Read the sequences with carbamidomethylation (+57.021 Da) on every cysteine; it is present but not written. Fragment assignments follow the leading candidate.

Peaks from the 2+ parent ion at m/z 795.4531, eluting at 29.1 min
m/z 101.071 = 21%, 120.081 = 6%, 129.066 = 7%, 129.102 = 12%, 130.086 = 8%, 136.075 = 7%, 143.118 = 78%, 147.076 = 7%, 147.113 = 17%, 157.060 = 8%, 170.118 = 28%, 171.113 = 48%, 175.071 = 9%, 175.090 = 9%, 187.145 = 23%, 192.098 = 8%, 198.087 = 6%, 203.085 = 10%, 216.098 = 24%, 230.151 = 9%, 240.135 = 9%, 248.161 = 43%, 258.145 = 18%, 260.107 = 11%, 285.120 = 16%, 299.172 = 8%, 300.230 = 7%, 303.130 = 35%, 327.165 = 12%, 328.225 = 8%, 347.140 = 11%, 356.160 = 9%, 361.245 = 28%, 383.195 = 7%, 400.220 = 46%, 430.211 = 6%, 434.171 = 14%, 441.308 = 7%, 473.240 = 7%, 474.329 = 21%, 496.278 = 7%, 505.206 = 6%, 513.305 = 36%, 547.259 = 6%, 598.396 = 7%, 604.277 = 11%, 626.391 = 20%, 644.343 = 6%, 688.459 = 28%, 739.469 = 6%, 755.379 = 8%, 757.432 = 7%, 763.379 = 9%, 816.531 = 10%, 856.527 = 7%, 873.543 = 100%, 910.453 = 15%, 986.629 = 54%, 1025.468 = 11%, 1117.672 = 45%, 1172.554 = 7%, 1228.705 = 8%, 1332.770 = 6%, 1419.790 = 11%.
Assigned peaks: 101.071 [immonium Q] | 129.102 [y1-18] | 130.086 [y1-17] | 143.118 [a2] | 147.076 [internal SS-28] | 147.113 [y1] | 157.060 [internal SS-18] | 171.113 [b2] | 175.071 [internal SS] | 198.087 [internal SQ-18] | 216.098 [internal SQ] | 230.151 [a3] | 240.135 [b3-18] | 248.161 [y2] | 258.145 [b3] | 260.107 [internal QM] | 285.120 [internal SSQ-18] | 299.172 [internal IGQ] | 300.230 [internal K(hib)L-28] | 303.130 [internal SSQ] | 327.165 [b4-18] | 328.225 [internal K(hib)L] | 347.140 [internal SQM] | 361.245 [y3] | 400.220 [internal GQK(hib)] | 430.211 [internal QMIG] | 434.171 [internal SSQM] | 441.308 [internal K(hib)LI] | 473.240 [b5] | 474.329 [y4] | 513.305 [internal IGQK(hib)] | 604.277 [b6] | 688.459 [y5] | 873.543 [y7] | 986.629 [y8] | 1117.672 [y9] | 1228.705 [y10-17] | 1332.770 [y11] | 1419.790 [y12]
Proposed peptide: AVSSQMIGQK(hib)LITK (probable, 90%)
Modified residues: hydroxyisobutyrylation on K10 | Formula: C69H124N18O22S | Explained intensity: 78% | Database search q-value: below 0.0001 | Protein match: Succinate--CoA ligase [ADP-forming] subunit beta, mitochondrial (Sucla2, Q9Z2I9) | Protein's organism: Mus musculus | Order not fixed by the main ion series: A1-V2, S4-Q5, G8-Q9

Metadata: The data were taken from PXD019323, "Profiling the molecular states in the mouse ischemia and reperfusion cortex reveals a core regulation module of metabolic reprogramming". The sample is from Mus musculus. Peptides were produced with trypsin as the protease. Instrument: Q Exactive Plus; fragmentation: HCD.